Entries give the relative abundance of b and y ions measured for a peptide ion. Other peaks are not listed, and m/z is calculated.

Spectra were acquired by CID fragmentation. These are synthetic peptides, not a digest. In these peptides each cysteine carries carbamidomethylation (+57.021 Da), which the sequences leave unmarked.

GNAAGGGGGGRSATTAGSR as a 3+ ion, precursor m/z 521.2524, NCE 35
172.072	4	b2
243.109	8	b3
296.656	2	y6(2+)
314.146	8	b4
319.172	3	y3
371.167	2	b5
390.210	2	y4
406.692	2	b11(2+)
485.210	2	b7
485.726	9	b13(2+)
491.257	3	y5
510.763	3	y11(2+)
536.250	2	b14(2+)
539.273	5	y12(2+)
567.784	8	y13(2+)
586.774	3	b15(2+)
592.305	7	y6
596.295	20	y14(2+)
622.292	3	b16(2+)
624.806	100	y15(2+)
660.324	55	y16(2+)
695.843	25	y17(2+)
750.374	1	y8

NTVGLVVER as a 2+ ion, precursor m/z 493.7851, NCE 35
175.119	1	y1
216.098	18	b2
304.162	4	y2
315.166	13	b3
372.188	2	b4
386.240	2	y7(2+)
403.230	10	y3
436.764	2	y8(2+)
485.272	100	b5
502.298	13	y4
584.340	4	b6
615.382	5	y5
672.404	55	y6
683.409	2	b7
771.472	33	y7

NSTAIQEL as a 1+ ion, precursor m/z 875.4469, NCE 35
303.130	2	b3
374.167	11	b4
389.203	30	y3
487.251	39	b5
502.287	22	y4
573.324	11	y5
615.310	34	b6
674.372	20	y6
744.352	100	b7
761.404	4	y7

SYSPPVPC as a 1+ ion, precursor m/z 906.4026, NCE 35
276.101	7	y2
472.222	1	y4
569.275	86	y5
631.309	100	b6
656.307	19	y6
728.361	3	b7

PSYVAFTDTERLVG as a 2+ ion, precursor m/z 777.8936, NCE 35
348.155	5	b3
444.293	3	y4
447.224	7	b4
518.261	6	b5
519.267	2	y9(2+)
573.336	3	y5
604.320	3	y11(2+)
634.301	39	b11(2+)
665.329	9	b6
674.383	9	y6
685.851	4	y12(2+)
690.843	100	b12(2+)
729.367	8	y13(2+)
740.378	52	b13(2+)
766.377	4	b7
789.410	7	y7
881.404	7	b8
890.458	15	y8
982.452	4	b9
1037.526	22	y9
1108.563	17	y10
1111.494	2	b10
1207.632	5	y11
1267.595	4	b11
1370.695	2	y12
1380.679	3	b12

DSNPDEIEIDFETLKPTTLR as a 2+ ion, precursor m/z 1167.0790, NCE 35
529.189	1	b5
587.351	100	y5
603.348	3	y10(2+)
658.231	5	b6
660.862	1	y11(2+)
715.446	49	y6
717.404	5	y12(2+)
771.316	11	b7
781.925	4	y13(2+)
828.530	12	y7
838.467	6	y14(2+)
873.907	3	b15(2+)
900.358	13	b8
902.988	34	y15(2+)
929.578	37	y8
972.957	2	b17(2+)
1009.028	72	y17(2+)
1013.442	20	b9
1023.481	12	b18(2+)
1058.620	24	y9
1066.050	11	y18(2+)
1080.023	3	b19(2+)
1109.566	94	y19(2+)
1128.469	12	b10
1205.689	71	y10
1275.538	9	b11
1320.716	73	y11
1404.580	6	b12
1433.800	40	y12
1505.628	4	b13
1562.842	50	y13
1618.712	12	b14
1675.927	15	y14
1804.969	4	y15

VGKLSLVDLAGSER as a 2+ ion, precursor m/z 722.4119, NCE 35
285.192	8	b3
304.162	3	y2
391.194	6	y3
398.276	33	b4
448.215	34	y4
485.308	13	b5
519.252	27	y5
527.319	1	b11(2+)
570.835	9	b12(2+)
580.320	6	y11(2+)
598.392	38	b6
632.336	49	y6
635.356	3	b13(2+)
644.367	37	y12(2+)
672.878	25	y13(2+)
697.461	42	b7
747.363	67	y7
812.488	36	b8
846.432	73	y8
925.572	16	b9
959.516	38	y9
996.609	30	b10
1046.548	100	y10
1053.630	8	b11
1140.662	2	b12
1159.632	42	y11
1269.705	6	b13

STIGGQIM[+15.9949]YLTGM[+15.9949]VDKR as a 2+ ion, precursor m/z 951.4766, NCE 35
303.214	100	y2
657.357	50	b7
721.366	75	y6
800.895	75	y14(2+)
822.414	100	y7
857.437	50	y15(2+)
935.498	75	y8
1098.561	75	y9
1181.587	75	b11
1245.597	75	y10
1358.681	50	y11
1599.739	50	b15
1600.782	50	y14

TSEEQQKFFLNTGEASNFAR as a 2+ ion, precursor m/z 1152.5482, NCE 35
393.224	3	y3
447.172	2	b4
507.267	4	y4
575.231	5	b5
594.299	7	y5
665.337	23	y6
703.289	12	b6
794.379	6	y7
801.407	3	y14(2+)
831.384	5	b7
851.401	28	y8
865.436	3	y15(2+)
929.466	8	y16(2+)
952.448	33	y9
978.453	27	b8
993.987	15	y17(2+)
1058.508	9	y18(2+)
1065.492	2	b19(2+)
1066.491	62	y10
1102.024	5	y19(2+)
1125.521	21	b9
1179.575	53	y11
1238.605	18	b10
1326.644	86	y12
1352.648	6	b11
1453.696	3	b12
1473.712	100	y13
1510.717	2	b13
1601.807	29	y14
1639.760	9	b14
1710.797	6	b15
1729.866	8	y15
1797.829	2	b16
1911.872	1	b17

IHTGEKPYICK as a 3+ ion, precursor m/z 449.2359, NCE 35
147.113	1	y1
251.150	3	b2
269.635	3	b5(2+)
292.149	1	y4(2+)
307.143	5	y2
333.682	42	b6(2+)
340.675	100	y5(2+)
382.208	6	b7(2+)
409.219	3	b4
420.228	18	y3
463.740	5	b8(2+)
520.282	5	b9(2+)
538.262	2	b5
548.279	2	y9(2+)
583.291	14	y4
600.298	10	b10(2+)
666.357	25	b6
680.344	48	y5